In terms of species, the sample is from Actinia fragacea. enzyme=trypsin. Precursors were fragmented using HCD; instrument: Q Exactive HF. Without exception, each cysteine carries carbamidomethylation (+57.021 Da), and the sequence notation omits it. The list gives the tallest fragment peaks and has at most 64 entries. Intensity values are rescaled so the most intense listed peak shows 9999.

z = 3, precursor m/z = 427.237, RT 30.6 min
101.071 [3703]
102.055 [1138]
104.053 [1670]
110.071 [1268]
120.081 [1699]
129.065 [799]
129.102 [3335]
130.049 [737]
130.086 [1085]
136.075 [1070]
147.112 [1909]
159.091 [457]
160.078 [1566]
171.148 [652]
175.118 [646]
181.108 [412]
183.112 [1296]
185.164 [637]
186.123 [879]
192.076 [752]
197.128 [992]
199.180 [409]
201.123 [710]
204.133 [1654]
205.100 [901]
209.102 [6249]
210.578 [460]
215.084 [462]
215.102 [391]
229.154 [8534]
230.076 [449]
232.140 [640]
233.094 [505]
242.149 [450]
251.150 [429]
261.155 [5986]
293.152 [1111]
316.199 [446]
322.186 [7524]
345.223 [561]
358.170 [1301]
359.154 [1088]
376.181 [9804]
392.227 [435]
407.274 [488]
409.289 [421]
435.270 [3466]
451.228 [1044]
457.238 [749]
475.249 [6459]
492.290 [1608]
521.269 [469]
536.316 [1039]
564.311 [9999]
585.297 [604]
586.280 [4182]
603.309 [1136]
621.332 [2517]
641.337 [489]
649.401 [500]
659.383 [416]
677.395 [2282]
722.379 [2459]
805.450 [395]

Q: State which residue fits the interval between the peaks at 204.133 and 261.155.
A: The spacing of 57.022 matches glycine (G), whose residue mass is 57.021.

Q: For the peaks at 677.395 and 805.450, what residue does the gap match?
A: Here the gap is 128.055, a match for glutamine (Q) with its residue mass of 128.059.

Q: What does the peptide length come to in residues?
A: Residues: 12.

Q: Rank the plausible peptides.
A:
1) AHIIEIQVN[Deamidated]GGK: 99%

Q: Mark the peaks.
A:
101.07,Imm-Q
102.06,Imm-E
110.07,Imm-H
129.10,y1-H2O
130.09,y1-NH3
147.11,y1
181.11,a2
186.12,y2-H2O
204.13,y2
209.10,b2
215.10,int(VN[Deamidated])
230.08,int(N[Deamidated]GG)
242.15,int(IQ)
251.15,int(HI)
261.16,y3
322.19,b3
358.17,y4-H2O
359.15,y4-NH3
376.18,y4
407.27,a4
435.27,b4
475.25,y5
536.32,a5
564.31,b5
586.28,y6-NH3
603.31,y6
649.40,a6
659.38,b6-H2O
677.40,b6
805.45,b7